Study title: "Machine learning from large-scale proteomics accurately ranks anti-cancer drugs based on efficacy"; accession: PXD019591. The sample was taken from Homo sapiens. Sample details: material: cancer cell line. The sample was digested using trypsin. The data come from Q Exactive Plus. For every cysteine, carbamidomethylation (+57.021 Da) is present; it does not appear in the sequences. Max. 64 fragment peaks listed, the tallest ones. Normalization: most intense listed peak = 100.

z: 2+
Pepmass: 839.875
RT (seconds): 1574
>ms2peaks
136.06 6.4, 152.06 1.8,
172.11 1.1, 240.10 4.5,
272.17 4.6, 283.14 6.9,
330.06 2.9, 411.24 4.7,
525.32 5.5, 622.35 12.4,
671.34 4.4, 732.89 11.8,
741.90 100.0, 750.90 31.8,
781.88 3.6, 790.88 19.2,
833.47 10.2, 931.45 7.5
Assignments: 272.17 y_2; 525.32 y_4; 931.45 y_8; 671.34 y_12++; 411.24 y_3-NH3; 833.47 y_8-H3PO4; 622.35 y_12-H3PO4++; 240.10 b_2-H3PO4; 790.88 prec-H3PO4++; 283.14 internal QPG
Top hit: (ac)-S(ph)QPGQKPAAS(ph)PRPR, probability 90%
PTMs: acetylation on the N-terminus, phosphorylation on S1 and phosphorylation on S10; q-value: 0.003; Protein's organism: Homo sapiens; Precursor neutral mass: 1677.735 Da